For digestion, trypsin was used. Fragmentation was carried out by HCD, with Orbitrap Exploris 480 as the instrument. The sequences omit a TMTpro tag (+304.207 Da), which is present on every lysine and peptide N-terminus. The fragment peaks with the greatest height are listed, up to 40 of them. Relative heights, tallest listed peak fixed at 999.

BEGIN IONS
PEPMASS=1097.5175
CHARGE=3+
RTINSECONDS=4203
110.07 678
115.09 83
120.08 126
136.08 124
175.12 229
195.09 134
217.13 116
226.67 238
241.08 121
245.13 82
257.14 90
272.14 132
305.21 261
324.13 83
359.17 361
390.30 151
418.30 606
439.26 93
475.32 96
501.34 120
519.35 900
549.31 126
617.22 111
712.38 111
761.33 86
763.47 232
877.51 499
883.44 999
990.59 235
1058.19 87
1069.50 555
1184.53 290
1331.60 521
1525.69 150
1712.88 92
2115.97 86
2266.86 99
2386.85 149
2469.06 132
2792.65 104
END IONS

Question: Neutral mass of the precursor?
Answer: 3289.531 Da = 3 × (m/z − 1.00728).

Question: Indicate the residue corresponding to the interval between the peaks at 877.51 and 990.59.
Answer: A residue mass of 113.08, that of leucine or isoleucine (L/I), matches the observed gap of 113.08.

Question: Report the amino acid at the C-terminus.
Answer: Arginine [R].

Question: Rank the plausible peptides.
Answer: ITPFNLQEEMEEGHFDADGNYFLNR - 99%

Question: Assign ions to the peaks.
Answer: 175.12 is y1 | 549.31 is y4 | 712.38 is y5 | 883.44 is y7 | 1069.50 is y9 | 1184.53 is y10 | 1331.60 is y11 | 1525.69 is y13 | 418.30 is b1 | 519.35 is b2 | 763.47 is b4 | 877.51 is b5 | 990.59 is b6 | 272.14 is y2-NH3 | 501.34 is b2-H2O | 390.30 is a1 | 195.09 is int. GH | 217.13 is int. PF-CO | 245.13 is int. PF | 324.13 is int. EGH | 359.17 is int. PFN | 110.07 is immonium H | 120.08 is immonium F | 136.08 is immonium Y | 305.21 is whole tag

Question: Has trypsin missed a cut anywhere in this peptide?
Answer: None.